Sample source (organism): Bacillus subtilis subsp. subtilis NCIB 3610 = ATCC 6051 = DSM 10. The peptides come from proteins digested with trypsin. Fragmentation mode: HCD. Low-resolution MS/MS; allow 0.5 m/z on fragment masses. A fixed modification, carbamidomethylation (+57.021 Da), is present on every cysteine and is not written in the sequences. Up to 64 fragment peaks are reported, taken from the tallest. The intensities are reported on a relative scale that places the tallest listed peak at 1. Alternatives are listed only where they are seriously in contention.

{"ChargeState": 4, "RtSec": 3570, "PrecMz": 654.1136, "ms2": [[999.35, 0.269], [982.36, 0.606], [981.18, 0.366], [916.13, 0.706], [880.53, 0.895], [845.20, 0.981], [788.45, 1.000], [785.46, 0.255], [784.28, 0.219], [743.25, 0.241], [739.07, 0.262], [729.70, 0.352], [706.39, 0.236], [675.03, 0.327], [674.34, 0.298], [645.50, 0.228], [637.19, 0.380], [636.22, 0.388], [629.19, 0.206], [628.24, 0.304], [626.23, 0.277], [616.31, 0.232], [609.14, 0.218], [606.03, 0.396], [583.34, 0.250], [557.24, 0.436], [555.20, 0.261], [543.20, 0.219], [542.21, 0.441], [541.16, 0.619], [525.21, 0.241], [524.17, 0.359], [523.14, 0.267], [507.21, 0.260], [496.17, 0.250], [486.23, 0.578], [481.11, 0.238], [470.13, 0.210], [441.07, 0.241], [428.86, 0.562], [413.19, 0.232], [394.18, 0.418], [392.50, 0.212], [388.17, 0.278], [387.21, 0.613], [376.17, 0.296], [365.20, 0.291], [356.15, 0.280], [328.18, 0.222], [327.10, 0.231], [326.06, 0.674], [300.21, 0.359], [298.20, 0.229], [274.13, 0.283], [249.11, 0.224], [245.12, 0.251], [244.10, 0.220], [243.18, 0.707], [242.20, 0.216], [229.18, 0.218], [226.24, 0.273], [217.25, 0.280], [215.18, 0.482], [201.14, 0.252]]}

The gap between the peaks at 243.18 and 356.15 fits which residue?
Observed difference: 112.97. Matching residue: leucine or isoleucine (L/I). Residue mass: 113.08.

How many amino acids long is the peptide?
The peptide has 24 residues.

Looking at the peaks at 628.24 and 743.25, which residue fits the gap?
A gap of 115.01 fits aspartate (D), residue mass 115.03.

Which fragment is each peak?
274.13 y2, 387.21 y3, 486.23 y4, 557.24 y5, 628.24 y6, 743.25 y7, 674.34 y12²⁺, 243.18 b2, 356.15 b3, 413.19 b4, 784.28 b7, 524.17 b5-H2O

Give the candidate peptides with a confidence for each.
IELGEIEAALVQHPQLEDAAVIVR
P(correct): 99%

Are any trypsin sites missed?
None present.